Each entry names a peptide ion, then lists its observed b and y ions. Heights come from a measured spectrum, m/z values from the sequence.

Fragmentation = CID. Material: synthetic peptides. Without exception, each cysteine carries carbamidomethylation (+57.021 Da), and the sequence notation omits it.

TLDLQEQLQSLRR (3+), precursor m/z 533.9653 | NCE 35
{166.114, 1} y2++
{175.119, 1} y1
{215.139, 5} b2
{266.172, 1} y4++
{330.166, 2} b3
{330.201, 2} y5++
{331.220, 1} y2
{386.743, 1} y6++
{443.250, 1} b4
{444.304, 1} y3
{450.772, 1} y7++
{515.294, 3} y8++
{571.309, 1} b5
{579.323, 5} y9++
{635.865, 4} y10++
{693.378, 100} y11++
{700.351, 1} b6
{713.388, 1} b12++
{749.920, 2} y12++
{772.479, 1} y6
{828.410, 1} b7
{900.537, 1} y7
{941.494, 1} b8
{1069.552, 1} b9
{1157.639, 1} y9

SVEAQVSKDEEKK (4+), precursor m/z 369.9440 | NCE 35
{135.422, 1} y3+++
{138.108, 1} y2++
{147.113, 1} y1
{178.436, 1} y4+++
{187.108, 22} b2
{202.629, 3} y3++
{216.778, 1} y5+++
{259.476, 1} y6+++
{267.150, 2} y4++
{275.208, 2} y2
{288.487, 1} y7+++
{316.150, 1} b3
{324.664, 1} y5++
{387.875, 11} y10+++
{388.711, 3} y6++
{404.250, 1} y3
{415.224, 1} b8++
{430.889, 100} y11+++
{432.227, 19} y7++
{444.221, 2} b12+++
{463.912, 7} y12+++
{472.738, 3} b9++
{481.761, 15} y8++
{515.246, 2} b5
{533.293, 1} y4
{537.259, 2} b10++
{545.791, 4} y9++
{581.309, 2} y10++
{601.780, 1} b11++
{614.314, 1} b6
{645.830, 1} y11++
{648.320, 1} y5
{695.365, 1} y12++
{701.346, 1} b7
{776.415, 1} y6
{829.441, 1} b8

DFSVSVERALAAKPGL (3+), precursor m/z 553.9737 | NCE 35
{189.123, 1} y2
{243.158, 2} y5++
{263.103, 18} b2
{278.676, 4} y6++
{286.176, 10} y3
{335.218, 13} y7++
{350.135, 8} b3
{370.737, 2} y8++
{414.271, 12} y4
{448.787, 17} y9++
{449.203, 17} b4
{460.727, 68} b8++
{485.308, 42} y5
{496.246, 41} b9++
{513.309, 26} y10++
{536.235, 39} b5
{556.345, 2} y6
{562.843, 21} y11++
{588.306, 26} b11++
{606.359, 86} y12++
{623.825, 13} b12++
{635.304, 8} b6
{655.893, 26} y13++
{669.429, 17} y7
{687.872, 4} b13++
{699.409, 100} y14++
{736.399, 3} b14++
{740.466, 7} y8
{764.346, 19} b7
{764.910, 19} b15++
{772.943, 2} y15++
{896.568, 1} y9
{920.447, 2} b8
{991.484, 22} b9
{1025.610, 1} y10
{1104.568, 2} b10
{1175.605, 1} b11
{1246.643, 1} b12

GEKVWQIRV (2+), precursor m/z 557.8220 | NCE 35
{187.071, 1} b2
{258.169, 1} y4++
{274.187, 7} y2
{300.661, 1} b5++
{315.166, 6} b3
{351.208, 1} y5++
{387.271, 11} y3
{400.742, 1} y6++
{414.235, 45} b4
{421.232, 1} b7++
{464.790, 44} y7++
{499.283, 26} b8++
{515.330, 18} y4
{529.311, 2} y8++
{600.314, 6} b5
{701.409, 100} y5
{728.373, 3} b6
{800.478, 45} y6
{841.457, 4} b7
{928.573, 3} y7
{997.558, 1} b8

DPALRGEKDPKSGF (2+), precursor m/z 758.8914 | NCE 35
{213.087, 1} b2
{223.108, 1} y2
{284.124, 1} b3
{310.140, 1} y3
{370.190, 1} b7++
{397.208, 1} b4
{434.238, 1} b8++
{438.235, 1} y4
{454.230, 1} y8++
{482.740, 1} y9++
{491.751, 1} b9++
{535.287, 34} y5
{540.278, 1} b10++
{553.309, 1} b5
{604.325, 4} b11++
{610.331, 1} b6
{617.333, 1} y11++
{647.841, 1} b12++
{650.314, 1} y6
{652.852, 2} y12++
{676.352, 2} b13++
{701.378, 100} y13++
{739.373, 1} b7
{778.409, 1} y7
{867.468, 21} b8
{907.452, 1} y8
{964.473, 3} y9
{982.495, 29} b9
{1079.548, 1} b10
{1120.575, 1} y10
{1207.643, 1} b11
{1233.659, 1} y11
{1294.675, 1} b12
{1304.696, 1} y12
{1351.696, 1} b13

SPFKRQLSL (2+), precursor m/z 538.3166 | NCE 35
{185.092, 15} b2
{219.134, 14} y2
{332.160, 20} b3
{332.218, 20} y3
{372.711, 17} b6++
{372.740, 17} y6++
{429.253, 85} b7++
{446.274, 93} y7++
{460.255, 11} b4
{460.277, 11} y4
{472.769, 100} b8++
{494.801, 84} y8++
{616.357, 57} b5
{616.378, 57} y5
{744.415, 64} b6
{744.473, 64} y6
{857.499, 18} b7
{891.541, 31} y7
{944.531, 3} b8
{988.594, 1} y8

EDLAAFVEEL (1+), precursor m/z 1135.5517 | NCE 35
{358.161, 2} b3
{390.187, 1} y3
{429.198, 3} b4
{489.255, 2} y4
{500.235, 4} b5
{636.324, 12} y5
{647.304, 28} b6
{707.361, 7} y6
{746.372, 50} b7
{778.398, 4} y7
{875.415, 47} b8
{891.482, 13} y8
{1004.457, 100} b9

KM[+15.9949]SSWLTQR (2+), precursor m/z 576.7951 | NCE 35
{175.119, 7} y1
{259.158, 6} y4++
{276.138, 15} b2
{303.178, 6} y2
{352.198, 1} y5++
{363.170, 9} b3
{375.186, 1} b6++
{395.714, 1} y6++
{404.225, 29} y3
{425.710, 1} b7++
{439.230, 1} y7++
{450.202, 6} b4
{512.748, 18} y8++
{517.309, 26} y4
{636.281, 5} b5
{703.389, 27} y5
{749.365, 9} b6
{790.421, 23} y6
{850.413, 4} b7
{877.453, 100} y7
{978.471, 5} b8
{1024.488, 99} y8